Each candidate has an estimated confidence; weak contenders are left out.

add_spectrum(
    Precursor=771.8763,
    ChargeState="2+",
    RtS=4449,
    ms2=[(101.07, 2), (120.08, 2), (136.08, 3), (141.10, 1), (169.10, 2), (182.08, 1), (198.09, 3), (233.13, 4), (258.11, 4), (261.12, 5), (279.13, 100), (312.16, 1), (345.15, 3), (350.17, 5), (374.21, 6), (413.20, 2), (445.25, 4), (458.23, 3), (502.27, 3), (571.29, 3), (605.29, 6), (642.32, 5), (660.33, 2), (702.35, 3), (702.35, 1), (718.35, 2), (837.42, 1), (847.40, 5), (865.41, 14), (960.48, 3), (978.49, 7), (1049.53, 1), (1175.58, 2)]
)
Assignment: QESLFPYLAGSAPY, probability 0.99
Mods: none
Molecular formula: C73H103N15O22
Error: -1.4 ppm
Bond coverage: 10 of 13
Precursor neutral mass: 1541.738 Da
Residues whose order the peaks leave open: Q1-E2, S3-L4, G10-S11
Assignments: y2 = 279.13, b7 = 865.41, b8 = 978.49, b5 = 605.29, internal PYL = 374.21, y2-H2O = 261.12, y3 = 350.17, b7-H2O = 847.40, internal SLFP = 445.25, b2 = 258.11, b4 = 458.23, internal PYLAG = 502.27, b6 = 702.35, b8-H2O = 960.48, Y immonium = 136.08, y7-H2O = 660.33, F immonium = 120.08, internal AP = 169.10, b11-H2O = 1175.58, a1 = 101.07, y1 = 182.08, b9 = 1049.53, a7 = 837.42, internal AP-CO = 141.10

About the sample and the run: Digest: trypsin.